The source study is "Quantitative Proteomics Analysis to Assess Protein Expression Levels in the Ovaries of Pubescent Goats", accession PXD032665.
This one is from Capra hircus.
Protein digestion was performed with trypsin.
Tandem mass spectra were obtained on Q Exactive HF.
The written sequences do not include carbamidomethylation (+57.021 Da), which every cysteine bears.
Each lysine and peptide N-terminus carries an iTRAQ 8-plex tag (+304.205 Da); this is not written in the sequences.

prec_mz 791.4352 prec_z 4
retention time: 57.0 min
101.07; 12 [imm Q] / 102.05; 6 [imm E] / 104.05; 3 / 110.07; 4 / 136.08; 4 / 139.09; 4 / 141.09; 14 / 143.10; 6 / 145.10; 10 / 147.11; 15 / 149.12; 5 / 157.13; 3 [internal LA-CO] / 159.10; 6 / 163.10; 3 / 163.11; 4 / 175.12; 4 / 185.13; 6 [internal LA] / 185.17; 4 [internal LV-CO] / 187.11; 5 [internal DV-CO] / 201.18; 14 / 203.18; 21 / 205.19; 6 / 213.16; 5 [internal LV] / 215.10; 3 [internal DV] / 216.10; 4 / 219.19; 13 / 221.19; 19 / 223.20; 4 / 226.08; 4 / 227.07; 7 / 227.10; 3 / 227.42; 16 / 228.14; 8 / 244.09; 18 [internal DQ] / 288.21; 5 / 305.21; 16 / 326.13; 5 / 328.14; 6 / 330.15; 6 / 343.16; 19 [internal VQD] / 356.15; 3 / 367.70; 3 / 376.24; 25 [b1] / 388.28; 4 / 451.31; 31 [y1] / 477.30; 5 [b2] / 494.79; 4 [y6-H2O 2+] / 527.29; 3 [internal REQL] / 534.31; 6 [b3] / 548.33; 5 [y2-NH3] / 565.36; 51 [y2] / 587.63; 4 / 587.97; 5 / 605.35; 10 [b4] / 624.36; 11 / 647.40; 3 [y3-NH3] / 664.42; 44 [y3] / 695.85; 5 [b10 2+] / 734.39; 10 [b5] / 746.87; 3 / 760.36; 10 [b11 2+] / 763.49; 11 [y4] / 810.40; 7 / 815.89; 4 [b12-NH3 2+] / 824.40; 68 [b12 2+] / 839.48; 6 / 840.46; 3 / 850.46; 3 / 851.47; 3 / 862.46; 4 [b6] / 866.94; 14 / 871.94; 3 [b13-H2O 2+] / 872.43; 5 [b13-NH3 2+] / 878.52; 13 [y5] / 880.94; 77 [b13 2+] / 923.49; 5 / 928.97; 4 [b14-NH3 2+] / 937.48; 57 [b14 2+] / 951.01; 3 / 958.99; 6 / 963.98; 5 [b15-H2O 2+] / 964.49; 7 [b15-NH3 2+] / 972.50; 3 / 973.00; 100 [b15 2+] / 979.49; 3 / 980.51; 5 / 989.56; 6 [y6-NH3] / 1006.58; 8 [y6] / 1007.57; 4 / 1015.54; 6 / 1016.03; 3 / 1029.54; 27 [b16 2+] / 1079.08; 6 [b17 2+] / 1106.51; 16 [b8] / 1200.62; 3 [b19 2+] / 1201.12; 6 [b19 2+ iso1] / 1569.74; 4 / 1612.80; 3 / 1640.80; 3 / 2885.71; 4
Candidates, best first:
1) ATGAEQEDQREQLLALVQDVVNK, 0.99
Monoisotopic mass: 3161.7142 Da
Backbone bonds with an ion: 20 of 22
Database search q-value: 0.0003
Measured neutral mass: 3161.712 Da